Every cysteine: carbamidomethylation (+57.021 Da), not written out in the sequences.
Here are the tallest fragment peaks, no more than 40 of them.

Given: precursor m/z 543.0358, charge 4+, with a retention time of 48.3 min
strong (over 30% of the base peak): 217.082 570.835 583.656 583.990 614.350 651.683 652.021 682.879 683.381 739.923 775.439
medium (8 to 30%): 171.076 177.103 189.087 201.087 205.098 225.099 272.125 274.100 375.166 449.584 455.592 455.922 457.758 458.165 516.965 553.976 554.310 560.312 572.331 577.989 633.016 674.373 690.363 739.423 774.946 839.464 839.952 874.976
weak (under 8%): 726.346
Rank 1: TDGFAEAIHSPQVAGVPR[+14.0157]FR
Estimated confidence: more likely than not
Alternatives: TDGFAEAIHSPQVAGVPRFR[+14.0157] - less likely
From protein: Nucleoprotein TPR (TPR, P12270)
Protein positions: 2146-2165
Taxon: Homo sapiens
Neutral mass: 2168.114 Da
Matched peaks, taking the likeliest candidate:
570.835	y10²⁺
614.350	y11²⁺ +S
682.879	y12²⁺ +H
455.592	y12³⁺
739.423	y13²⁺ +I
774.946	y14²⁺ +A
516.965	y14³⁺
839.464	y15²⁺ +E
874.976	y16²⁺ +A
583.656	y16³⁺
651.683	y18³⁺ +GF
217.082	b2 +TD
274.100	b3 +G
572.331	y4-NH3
674.373	y12-NH3²⁺
189.087	a2
177.103	internal GF-CO
201.087	internal AE
205.098	internal GF
225.099	internal HS
272.125	internal AEA
583.990	y16³⁺+i
652.021	y18³⁺+i
683.381	y12²⁺+i
739.923	y13²⁺+i

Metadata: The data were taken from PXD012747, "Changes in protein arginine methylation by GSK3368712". Sample: Homo sapiens. Proteolysis was carried out with trypsin. MS/MS fragmentation: HCD.